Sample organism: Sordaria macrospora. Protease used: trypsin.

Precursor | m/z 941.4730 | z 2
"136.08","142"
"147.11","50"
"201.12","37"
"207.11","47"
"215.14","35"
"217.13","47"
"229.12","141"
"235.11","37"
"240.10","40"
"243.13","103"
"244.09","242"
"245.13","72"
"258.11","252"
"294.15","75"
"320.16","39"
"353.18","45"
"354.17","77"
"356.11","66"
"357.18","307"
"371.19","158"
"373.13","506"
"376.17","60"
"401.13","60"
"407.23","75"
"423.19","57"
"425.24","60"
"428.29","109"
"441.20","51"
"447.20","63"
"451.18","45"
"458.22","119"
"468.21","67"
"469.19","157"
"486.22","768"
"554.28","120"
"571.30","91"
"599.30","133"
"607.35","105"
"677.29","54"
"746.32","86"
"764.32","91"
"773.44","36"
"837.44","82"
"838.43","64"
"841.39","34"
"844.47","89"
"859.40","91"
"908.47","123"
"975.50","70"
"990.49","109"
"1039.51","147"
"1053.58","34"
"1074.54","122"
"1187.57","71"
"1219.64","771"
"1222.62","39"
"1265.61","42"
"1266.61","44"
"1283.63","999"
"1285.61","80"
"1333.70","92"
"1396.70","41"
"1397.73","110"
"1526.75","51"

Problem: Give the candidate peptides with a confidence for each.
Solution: IDQELPFMATESILM(ox)K 0.99

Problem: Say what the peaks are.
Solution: y1 at 147.11, a2 at 201.12, int. EL-CO at 215.14, int. PF-CO at 217.13, b2 at 229.12, int. QE-H2O at 240.10, int. EL at 243.13, int. DQ at 244.09, int. PF at 245.13, int. QE at 258.11, y2 at 294.15, int. QEL-H2O at 353.18, b3 at 357.18, int. QEL at 371.19, int. DQE at 373.13, int. PFM at 376.17, y3 at 407.23, int. PFMA at 447.20, a4 at 458.22, b4-H2O at 468.21, b4-NH3 at 469.19, b4 at 486.22, a5 at 571.30, b5 at 599.30, y5 at 607.35, int. PFMATE at 677.29, y7-CH4SO at 773.44, y7 at 837.44, y8 at 908.47, y9 at 1039.51, y11-CH4SO at 1219.64, y11-NH3 at 1266.61, y11 at 1283.63

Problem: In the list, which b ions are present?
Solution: b2, b3, b4 and b5.